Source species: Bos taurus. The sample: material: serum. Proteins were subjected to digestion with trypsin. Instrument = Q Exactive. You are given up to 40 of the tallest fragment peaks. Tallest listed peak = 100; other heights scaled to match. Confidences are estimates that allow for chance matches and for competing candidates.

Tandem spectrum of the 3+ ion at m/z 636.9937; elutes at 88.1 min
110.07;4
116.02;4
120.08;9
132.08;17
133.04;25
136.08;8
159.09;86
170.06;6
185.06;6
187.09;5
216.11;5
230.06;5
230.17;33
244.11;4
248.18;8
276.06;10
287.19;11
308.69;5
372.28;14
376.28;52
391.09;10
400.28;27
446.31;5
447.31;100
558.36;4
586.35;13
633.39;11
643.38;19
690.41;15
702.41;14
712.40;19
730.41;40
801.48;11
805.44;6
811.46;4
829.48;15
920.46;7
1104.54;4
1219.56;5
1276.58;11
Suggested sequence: [TMT6plex]-GIWGSVC[Carbamidomethyl]DDGWAK[TMT6plex] - 0.99
Chemical formula: C80[13C]8H131N19[15N]2O24S | Calculated mass: 1907.9606 Da | Precursor mass error: -0.7 ppm | Share of listed intensity explained: 88% | Bonds covered: 12 of 12 | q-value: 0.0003 | Protein: CD5 molecule like (CD5L, A6QNW7) | Location: 362-374 | Taxon: Bos taurus
Labelled peaks:
* 133.04 = imm(C(cam))
* 159.09 = imm(W)
* 216.11 = internal WG-CO
* 230.17 = tag ion
* 244.11 = internal WG
* 276.06 = internal C[Carbamidomethyl]D
* 287.19 = b1
* 308.69 = y3-NH3(2+)
* 372.28 = a2
* 376.28 = y1
* 391.09 = internal C[Carbamidomethyl]DD
* 400.28 = b2
* 447.31 = y2
* 558.36 = a3
* 586.35 = b3
* 633.39 = y3
* 643.38 = b4
* 690.41 = y4
* 702.41 = a5
* 712.40 = b5-H2O
* 730.41 = b5
* 801.48 = a6
* 805.44 = y5
* 811.46 = b6-H2O
* 829.48 = b6
* 920.46 = y6
* 1104.54 = b8
* 1219.56 = b9
* 1276.58 = b10